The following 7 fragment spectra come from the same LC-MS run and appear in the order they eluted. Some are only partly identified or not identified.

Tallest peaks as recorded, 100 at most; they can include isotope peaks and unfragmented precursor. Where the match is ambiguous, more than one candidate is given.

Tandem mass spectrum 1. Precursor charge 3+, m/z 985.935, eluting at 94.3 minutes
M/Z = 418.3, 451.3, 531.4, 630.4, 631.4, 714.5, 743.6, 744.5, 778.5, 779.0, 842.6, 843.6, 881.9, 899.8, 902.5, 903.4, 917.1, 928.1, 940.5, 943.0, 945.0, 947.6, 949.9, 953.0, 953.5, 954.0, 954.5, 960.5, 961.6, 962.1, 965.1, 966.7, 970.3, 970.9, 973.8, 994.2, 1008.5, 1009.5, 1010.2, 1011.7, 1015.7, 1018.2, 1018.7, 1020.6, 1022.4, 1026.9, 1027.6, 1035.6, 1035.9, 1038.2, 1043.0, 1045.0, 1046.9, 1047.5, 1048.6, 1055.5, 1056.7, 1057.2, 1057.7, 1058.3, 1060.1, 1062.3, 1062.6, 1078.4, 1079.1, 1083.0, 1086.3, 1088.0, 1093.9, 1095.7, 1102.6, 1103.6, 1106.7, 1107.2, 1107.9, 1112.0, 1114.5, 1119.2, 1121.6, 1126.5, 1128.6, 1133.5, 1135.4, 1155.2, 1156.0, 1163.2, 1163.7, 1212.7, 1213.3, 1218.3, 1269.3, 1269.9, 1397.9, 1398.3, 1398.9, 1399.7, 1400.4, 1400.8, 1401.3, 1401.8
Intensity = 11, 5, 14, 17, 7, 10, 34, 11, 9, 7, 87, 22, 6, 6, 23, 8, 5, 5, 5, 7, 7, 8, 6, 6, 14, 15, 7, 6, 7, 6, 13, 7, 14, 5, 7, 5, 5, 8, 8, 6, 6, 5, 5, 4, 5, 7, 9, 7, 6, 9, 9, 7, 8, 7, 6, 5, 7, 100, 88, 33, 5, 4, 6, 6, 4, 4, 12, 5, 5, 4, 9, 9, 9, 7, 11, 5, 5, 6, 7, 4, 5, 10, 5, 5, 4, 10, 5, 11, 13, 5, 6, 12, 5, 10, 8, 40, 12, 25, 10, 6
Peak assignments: y9 at 902.5 | y11 +SI at 1102.6 | y14 +PTV at 1399.7 | y18++ at 1057.2 | y19++ +V at 1106.7 | y21++ +VL at 1212.7 | y22++ +I at 1269.3 | b1 +(+304.21)-L at 418.3 | b2 +I at 531.4 | b3 +V at 630.4 | b4 +L at 743.6 | b5 +V at 842.6 | b9++ at 778.5 | b14++ at 1027.6 | b4 iso1 at 744.5 | b5 iso1 at 843.6 | y9 iso1 at 903.4
Top hit: (+304.21)-LIVLVPPSK(+304.21)PTVSIPSSATIGNR as its M+1 isotope (0.98)
Modifications: a TMTpro tag on the N-terminus and a TMTpro tag on K9
Intensity explained: 37%
Observed mass: 2954.783 Da (M+1 peak)

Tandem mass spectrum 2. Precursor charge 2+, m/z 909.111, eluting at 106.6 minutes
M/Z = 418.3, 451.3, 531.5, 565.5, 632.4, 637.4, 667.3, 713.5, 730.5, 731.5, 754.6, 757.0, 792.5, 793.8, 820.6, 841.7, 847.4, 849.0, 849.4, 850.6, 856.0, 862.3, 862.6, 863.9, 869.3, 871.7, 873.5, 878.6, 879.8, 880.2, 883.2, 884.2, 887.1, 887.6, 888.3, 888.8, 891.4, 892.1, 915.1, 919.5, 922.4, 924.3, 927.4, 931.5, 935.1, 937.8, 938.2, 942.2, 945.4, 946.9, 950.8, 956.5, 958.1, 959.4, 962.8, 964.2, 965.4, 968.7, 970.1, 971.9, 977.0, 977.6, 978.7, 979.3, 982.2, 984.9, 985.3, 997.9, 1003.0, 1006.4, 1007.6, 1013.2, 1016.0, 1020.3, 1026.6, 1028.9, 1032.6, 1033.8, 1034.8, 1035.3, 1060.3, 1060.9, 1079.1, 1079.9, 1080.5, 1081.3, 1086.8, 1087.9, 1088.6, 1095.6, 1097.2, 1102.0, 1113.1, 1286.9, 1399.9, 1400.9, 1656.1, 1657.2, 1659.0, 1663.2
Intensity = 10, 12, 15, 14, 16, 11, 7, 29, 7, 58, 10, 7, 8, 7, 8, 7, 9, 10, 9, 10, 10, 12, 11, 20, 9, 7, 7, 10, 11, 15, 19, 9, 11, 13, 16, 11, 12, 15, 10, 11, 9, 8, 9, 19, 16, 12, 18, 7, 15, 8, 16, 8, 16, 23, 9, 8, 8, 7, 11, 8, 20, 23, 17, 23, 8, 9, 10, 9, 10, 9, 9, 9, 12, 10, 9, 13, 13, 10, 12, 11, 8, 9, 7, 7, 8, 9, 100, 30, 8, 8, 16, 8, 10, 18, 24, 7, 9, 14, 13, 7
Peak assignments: y1 +K(+304.21) at 451.3 | y2 +N at 565.5 | y7 at 1086.8 | y9 +TV at 1286.9 | y10 +I at 1399.9 | b1 +(+304.21)-I at 418.3 | b2 +I at 531.5 | b3 +T at 632.4 | b4 +V at 731.5 | b7 +PVV at 1026.6 | y5-NH3 at 873.5 | b4-H2O at 713.5 | y7 iso1 at 1087.9 | y10 iso1 at 1400.9
Top hit: (+304.21)-IITVPVVLLNK(+304.21) (0.99)
Modifications: a TMTpro tag on the N-terminus and a TMTpro tag on K11
Intensity explained: 27%
Observed mass: 1816.207 Da

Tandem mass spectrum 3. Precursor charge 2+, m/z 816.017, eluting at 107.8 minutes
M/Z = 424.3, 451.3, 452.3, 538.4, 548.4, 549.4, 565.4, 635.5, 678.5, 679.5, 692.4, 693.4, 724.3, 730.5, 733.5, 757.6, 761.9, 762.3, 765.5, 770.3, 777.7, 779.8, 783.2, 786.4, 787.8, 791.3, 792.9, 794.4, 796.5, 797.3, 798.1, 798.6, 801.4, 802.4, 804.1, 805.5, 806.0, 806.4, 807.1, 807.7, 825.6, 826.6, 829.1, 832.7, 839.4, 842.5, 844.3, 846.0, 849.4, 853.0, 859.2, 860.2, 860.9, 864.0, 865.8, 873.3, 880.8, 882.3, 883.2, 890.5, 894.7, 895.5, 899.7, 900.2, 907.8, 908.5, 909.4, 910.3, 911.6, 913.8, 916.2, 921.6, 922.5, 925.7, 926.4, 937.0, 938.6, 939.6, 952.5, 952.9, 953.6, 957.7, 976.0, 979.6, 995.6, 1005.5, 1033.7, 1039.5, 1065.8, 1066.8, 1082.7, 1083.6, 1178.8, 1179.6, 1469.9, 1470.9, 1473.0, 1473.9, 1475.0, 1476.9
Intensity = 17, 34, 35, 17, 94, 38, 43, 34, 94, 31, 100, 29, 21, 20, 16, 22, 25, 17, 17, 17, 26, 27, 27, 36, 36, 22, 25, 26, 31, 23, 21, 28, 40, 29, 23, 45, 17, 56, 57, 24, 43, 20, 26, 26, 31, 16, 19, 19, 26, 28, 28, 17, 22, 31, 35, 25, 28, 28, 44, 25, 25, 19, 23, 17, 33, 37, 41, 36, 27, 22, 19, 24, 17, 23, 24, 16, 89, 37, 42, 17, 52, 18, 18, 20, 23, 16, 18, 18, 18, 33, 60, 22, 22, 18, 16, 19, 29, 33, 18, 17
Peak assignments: y1 +K(+304.21) at 451.3 | y2 +P at 548.4 | y3 +S at 635.5 | y4 +G at 692.4 | y5 +L at 805.5 | y6 +F at 952.5 | y7 +I at 1065.8 | y8 +L at 1178.8 | b1 +(+304.21)-F at 452.3 | b2 +L at 565.4 | b3 +I at 678.5 | b4 +F at 825.6 | b5 +L at 938.6 | b6 +G at 995.6 | b7 +S at 1082.7 | a1 at 424.3 | precursor-H2O++ at 806.4 | y2 iso1 at 549.4 | b3 iso1 at 679.5 | y4 iso1 at 693.4 | b4 iso1 at 826.6 | b5 iso1 at 939.6 | b7 iso1 at 1083.6
Top hit: (+304.21)-FLIFLGSPK(+304.21) as its M+1 isotope (0.99)
Modifications: a TMTpro tag on the N-terminus and a TMTpro tag on K9
Intensity explained: 35%
Observed mass: 1630.019 Da (M+1 peak)

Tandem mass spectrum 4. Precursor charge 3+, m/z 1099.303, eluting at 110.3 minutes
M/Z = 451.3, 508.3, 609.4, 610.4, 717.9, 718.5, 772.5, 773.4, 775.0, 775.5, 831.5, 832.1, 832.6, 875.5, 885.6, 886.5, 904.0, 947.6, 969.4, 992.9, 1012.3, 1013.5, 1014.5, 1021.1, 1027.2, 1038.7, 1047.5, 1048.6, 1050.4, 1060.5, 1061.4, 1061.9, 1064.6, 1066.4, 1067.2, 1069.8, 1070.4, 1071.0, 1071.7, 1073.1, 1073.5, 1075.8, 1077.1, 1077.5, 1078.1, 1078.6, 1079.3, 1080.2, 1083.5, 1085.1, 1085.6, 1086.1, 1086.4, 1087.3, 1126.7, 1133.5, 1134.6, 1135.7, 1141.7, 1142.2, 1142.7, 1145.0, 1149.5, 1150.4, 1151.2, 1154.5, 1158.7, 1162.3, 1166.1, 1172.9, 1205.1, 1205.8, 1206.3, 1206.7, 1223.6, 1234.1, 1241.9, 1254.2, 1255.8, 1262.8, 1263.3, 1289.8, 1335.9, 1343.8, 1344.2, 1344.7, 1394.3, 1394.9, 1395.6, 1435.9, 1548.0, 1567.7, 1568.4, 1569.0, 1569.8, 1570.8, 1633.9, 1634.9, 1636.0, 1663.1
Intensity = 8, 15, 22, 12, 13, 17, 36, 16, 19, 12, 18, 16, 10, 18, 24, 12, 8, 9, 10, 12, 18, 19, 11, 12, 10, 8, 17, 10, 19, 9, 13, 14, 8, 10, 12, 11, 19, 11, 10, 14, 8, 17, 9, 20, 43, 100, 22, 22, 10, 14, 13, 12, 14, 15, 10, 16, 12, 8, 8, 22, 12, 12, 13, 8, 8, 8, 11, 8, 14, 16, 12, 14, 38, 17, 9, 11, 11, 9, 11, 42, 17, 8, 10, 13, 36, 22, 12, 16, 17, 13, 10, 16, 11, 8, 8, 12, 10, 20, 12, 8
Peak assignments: y1 +K(+304.21) at 451.3 | y2 +G at 508.3 | y3 +T at 609.4 | y4 +Y at 772.5 | y5 +L at 885.6 | y6 +Q at 1013.5 | y7 +L at 1126.7 | y8 +E at 1255.8 | y12 at 1633.9 | y18++ at 1158.7 | b8 at 1435.9 | b8++ at 718.5 | b9++ +N at 775.5 | b10 +I at 1663.1 | b10++ at 832.1 | b11++ +S at 875.5 | b12++ +G at 904.0 | b13++ +S at 947.6 | b14++ +F at 1021.1 | b15++ +E at 1085.6 | b16++ +L at 1142.2 | b17++ +Q at 1206.3 | b18++ +L at 1262.8 | b19++ +Y at 1344.2 | b20++ +T at 1394.9 | b5-H2O at 1075.8 | y4 iso1 at 773.4 | y5 iso1 at 886.5 | y6 iso1 at 1014.5
Top hit: (+304.21)-K(+304.21)TAALQN(+0.98)VNISGSFELQLYTGK(+304.21) (0.35) / (+304.21)-K(+304.21)TAALQNVN(+0.98)ISGSFELQLYTGK(+304.21) (0.35) / (+304.21)-K(+304.21)TAALQ(+0.98)NVNISGSFELQLYTGK(+304.21) (0.20)
Observed mass: 3294.887 Da

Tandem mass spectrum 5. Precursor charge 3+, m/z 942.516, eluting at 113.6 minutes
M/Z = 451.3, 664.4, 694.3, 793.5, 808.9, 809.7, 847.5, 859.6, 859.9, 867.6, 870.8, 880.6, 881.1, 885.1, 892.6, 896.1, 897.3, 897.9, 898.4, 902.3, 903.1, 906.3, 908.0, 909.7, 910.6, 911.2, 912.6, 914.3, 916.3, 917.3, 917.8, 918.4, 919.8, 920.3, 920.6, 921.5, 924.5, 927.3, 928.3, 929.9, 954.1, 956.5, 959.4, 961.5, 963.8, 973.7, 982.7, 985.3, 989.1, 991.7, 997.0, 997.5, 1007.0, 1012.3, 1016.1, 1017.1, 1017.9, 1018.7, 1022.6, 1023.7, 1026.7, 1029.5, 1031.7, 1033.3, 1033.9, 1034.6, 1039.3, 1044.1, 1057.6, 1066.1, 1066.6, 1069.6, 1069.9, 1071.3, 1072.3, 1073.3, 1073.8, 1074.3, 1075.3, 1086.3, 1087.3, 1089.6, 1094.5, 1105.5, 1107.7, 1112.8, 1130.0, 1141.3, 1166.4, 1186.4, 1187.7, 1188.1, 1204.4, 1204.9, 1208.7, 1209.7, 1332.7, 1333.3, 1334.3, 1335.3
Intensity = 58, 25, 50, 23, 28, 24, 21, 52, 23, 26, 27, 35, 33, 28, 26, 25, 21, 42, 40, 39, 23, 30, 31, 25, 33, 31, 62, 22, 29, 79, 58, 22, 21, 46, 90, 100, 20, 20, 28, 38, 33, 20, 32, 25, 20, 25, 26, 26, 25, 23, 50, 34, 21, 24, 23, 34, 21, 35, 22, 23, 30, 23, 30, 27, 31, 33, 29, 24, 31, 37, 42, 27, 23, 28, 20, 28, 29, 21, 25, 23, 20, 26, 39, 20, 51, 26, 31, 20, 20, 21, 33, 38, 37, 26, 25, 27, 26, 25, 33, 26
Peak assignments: y1 +K(+304.21) at 451.3 | y3 +QD at 694.3 | y4 +V at 793.5 | y5 +Q at 921.5 | y6 +W at 1107.7 | y7 +T at 1208.7 | y12++ at 908.0 | y17++ at 1204.4 | b5 at 898.4 | b7 +LT at 1112.8 | b11++ at 808.9 | b12++ +T at 859.6 | b15++ +WQV at 1066.6 | b16++ +Q at 1130.0 | b17++ +D at 1187.7 | y6-H2O at 1089.6
Top hit: (+304.21)-IGFLYLTFYGHTWQVQDK(+304.21) as its M+1 isotope (0.99)
Modifications: a TMTpro tag on the N-terminus and a TMTpro tag on K18
Intensity explained: 21%
Observed mass: 2824.526 Da (M+1 peak)

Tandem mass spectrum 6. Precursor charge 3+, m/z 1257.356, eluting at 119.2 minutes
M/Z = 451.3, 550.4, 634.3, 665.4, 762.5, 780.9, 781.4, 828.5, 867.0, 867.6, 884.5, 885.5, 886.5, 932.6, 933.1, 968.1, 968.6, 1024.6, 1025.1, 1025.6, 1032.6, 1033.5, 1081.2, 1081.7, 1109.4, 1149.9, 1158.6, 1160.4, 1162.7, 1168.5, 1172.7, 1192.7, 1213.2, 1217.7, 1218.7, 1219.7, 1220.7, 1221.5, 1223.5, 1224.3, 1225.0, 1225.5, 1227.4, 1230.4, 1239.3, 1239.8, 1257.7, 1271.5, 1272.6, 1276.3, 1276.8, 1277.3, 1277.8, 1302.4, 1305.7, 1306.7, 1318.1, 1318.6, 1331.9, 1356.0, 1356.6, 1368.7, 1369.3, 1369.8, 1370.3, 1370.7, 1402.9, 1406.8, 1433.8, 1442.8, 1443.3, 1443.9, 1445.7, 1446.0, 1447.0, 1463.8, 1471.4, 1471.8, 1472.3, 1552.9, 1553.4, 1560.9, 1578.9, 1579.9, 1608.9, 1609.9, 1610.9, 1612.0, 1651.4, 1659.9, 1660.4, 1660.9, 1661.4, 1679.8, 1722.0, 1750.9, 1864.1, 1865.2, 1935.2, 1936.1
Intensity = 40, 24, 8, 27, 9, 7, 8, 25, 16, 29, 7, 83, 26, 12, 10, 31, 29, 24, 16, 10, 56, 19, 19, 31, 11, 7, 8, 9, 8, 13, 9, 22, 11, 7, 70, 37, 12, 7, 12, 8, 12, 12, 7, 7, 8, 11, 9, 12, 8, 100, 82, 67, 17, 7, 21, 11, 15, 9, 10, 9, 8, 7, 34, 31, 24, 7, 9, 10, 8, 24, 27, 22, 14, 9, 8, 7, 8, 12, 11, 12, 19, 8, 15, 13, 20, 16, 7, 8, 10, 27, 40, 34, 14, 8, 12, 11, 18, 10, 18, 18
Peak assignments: y1 +K(+304.21) at 451.3 | y2 +V at 550.4 | y3 +D at 665.4 | y4 +Y at 828.5 | y5 +G at 885.5 | y6 +F at 1032.6 | y7 +W at 1218.7 | y8 +L at 1331.9 | y9 +N at 1445.7 | y10 +Y at 1608.9 | y11 +I at 1722.0 | b3 +(+304.21)-MVV at 634.3 | b5 +GA at 762.5 | b10 at 1192.7 | b11 +I at 1305.7 | b12 +T at 1406.8 | b14 +TA at 1578.9 | b15 +T at 1679.8 | b16 +A at 1750.9 | b17 +L at 1864.1 | b17++ at 932.6 | b18 +A at 1935.2 | b18++ at 968.1 | b19++ +I at 1024.6 | b20++ +I at 1081.2 | b21++ +Y at 1162.7 | b23++ +NL at 1276.3 | b24++ +W at 1369.3 | b25++ +F at 1442.8 | b26++ +G at 1471.4 | b27++ +Y at 1552.9 | b29++ +DV at 1659.9 | b14-H2O at 1560.9 | b16-H2O++ at 867.0 | b25-H2O++ at 1433.8 | y5 iso1 at 886.5 | y6 iso1 at 1033.5 | b11 iso1 at 1306.7 | b14 iso1 at 1579.9 | y10 iso1 at 1609.9 | b17 iso1 at 1865.2 | b18 iso1 at 1936.1
Top hit: (+304.21)-MVVGASGGTQITTATALAIIYNLWFGYDVK(+304.21) as its M+1 isotope (0.98)
Modifications: a TMTpro tag on the N-terminus and a TMTpro tag on K30
Intensity explained: 52%
Observed mass: 3769.046 Da (M+1 peak)

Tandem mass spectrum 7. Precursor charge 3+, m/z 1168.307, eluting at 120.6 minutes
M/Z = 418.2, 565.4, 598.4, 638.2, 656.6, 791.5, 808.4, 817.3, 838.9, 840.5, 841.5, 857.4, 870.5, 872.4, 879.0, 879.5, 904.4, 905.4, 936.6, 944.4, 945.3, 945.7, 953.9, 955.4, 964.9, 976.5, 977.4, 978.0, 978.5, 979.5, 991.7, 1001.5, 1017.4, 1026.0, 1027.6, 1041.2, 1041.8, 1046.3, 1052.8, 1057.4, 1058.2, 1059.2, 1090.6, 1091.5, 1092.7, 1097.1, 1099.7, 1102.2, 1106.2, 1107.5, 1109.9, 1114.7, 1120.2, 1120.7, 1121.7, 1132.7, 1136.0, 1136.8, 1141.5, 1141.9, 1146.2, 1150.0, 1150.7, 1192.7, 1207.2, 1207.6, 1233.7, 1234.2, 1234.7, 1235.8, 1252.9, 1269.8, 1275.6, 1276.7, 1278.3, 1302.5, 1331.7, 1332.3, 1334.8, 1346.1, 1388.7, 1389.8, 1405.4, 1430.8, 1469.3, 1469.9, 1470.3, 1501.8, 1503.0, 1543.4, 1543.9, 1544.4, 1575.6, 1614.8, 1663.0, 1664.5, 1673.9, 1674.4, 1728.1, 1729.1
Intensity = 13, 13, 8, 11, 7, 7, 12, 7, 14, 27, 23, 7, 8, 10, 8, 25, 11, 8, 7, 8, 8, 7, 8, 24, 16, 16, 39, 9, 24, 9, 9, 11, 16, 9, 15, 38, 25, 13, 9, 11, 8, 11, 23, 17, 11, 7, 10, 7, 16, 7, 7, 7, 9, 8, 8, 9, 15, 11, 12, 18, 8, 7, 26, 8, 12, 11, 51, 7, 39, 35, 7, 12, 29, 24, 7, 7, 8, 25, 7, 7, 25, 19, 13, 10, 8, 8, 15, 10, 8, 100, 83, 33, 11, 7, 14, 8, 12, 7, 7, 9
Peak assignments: y4 at 565.4 | y6 +FQ at 840.5 | y7 +H at 977.4 | y8 +I at 1090.6 | y10 +NA at 1275.6 | y11 +L at 1388.7 | y12 +L at 1501.8 | y13 +L at 1614.8 | y14 +L at 1728.1 | b1 +(+304.21)-I at 418.2 | b4 +PEF at 791.5 | b6 +LS at 991.7 | b7 +E at 1120.7 | b8 +L at 1233.7 | b15++ at 1001.5 | b19++ at 1207.2 | b21++ +IH at 1331.7 | b22++ +F at 1405.4 | b23++ +Q at 1469.3 | b26++ +GFW at 1664.5 | b13-H2O++ at 879.0 | b5 or y23+++ at 904.4 | y8 iso1 at 1091.5 | y10 iso1 at 1276.7 | y11 iso1 at 1389.8 | y12 iso1 at 1503.0
Top hit: (+304.21)-IPEFLSELPEDTVLLLLNAIHFQGFWR as its M+1 isotope (0.55) / (+304.21)-IPEFLSELPEDTVLLLLN(+0.98)AIHFQGFWR (0.35) / (+304.21)-IPEFLSELPEDTVLLLLNAIHFQ(+0.98)GFWR (0.10)
Observed mass: 3501.899 Da (M+1 peak)

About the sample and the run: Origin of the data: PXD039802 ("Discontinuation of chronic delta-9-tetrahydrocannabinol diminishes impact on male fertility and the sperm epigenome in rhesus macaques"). Source organism: Macaca mulatta. Adult male rhesus macaques consumed daily THC edibles with stepwise dose increases, then stopped THC; each animal served as its own control. Seminal fluid was sampled before THC, at moderate and heavy THC doses, and after discontinuation, and compared by TMT quantitative proteomics. Sample conditions: run type: fraction series; material: seminal fluid; mixed conditions: pre-THC, moderate THC, heavy THC and post-discontinuation samples plus pooled reference. Cleavage enzyme: trypsin. The data come from Orbitrap Fusion. Fragments were measured at unit resolution, so match them within 0.5 m/z.